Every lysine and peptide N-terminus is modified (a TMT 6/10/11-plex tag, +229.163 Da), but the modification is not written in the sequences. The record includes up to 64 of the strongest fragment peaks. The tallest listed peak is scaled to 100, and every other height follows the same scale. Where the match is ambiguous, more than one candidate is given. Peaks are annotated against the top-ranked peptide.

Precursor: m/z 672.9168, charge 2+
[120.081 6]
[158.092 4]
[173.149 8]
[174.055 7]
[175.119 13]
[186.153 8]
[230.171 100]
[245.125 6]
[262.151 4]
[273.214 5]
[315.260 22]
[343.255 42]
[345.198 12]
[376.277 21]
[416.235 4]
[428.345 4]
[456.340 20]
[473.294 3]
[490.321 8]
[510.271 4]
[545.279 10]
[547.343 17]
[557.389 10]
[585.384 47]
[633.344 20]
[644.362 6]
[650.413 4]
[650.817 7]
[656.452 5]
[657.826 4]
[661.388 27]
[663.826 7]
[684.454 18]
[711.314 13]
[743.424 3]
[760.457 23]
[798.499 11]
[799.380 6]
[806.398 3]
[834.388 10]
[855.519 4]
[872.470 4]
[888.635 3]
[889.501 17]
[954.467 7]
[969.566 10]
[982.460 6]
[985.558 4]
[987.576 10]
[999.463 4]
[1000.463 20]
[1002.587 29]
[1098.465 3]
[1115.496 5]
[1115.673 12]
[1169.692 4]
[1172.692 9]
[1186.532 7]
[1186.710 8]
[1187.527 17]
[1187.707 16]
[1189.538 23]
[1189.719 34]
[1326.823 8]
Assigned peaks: y1 +K = 376.277, y2 +N = 490.321, y3 +G = 547.343, y4 +N = 661.388, y5 +V = 760.457, y6 +E = 889.501, y7 +L = 1002.587, b1 +L = 343.255, b2 +L = 456.340, b3 +E = 585.384, b4 +V = 684.454, b5 +N = 798.499, b6 +G = 855.519, b7 +N = 969.566, y2-NH3 = 473.294, y4-NH3 = 644.362, y5-NH3 = 743.424, y6-NH3 = 872.470, y7-NH3 = 985.558, a1 = 315.260, a2 = 428.345, a3 = 557.389, cleaved tag = 230.171
Peptide: LLEVNGNK (0.99)
Mods: only the fixed ones; Formula: C54[13C]8H107N13[15N]2O17; Calculated monoisotopic mass: 1343.8178 Da; Explained intensity: 55%; Neutral mass: 1343.819 Da

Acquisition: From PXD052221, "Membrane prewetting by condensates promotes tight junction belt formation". The sample was taken from Canis lupus familiaris. Sample conditions: strain: MDCK-II. Peptides were produced with trypsin as the protease. Acquisition was done on Orbitrap Fusion Lumos.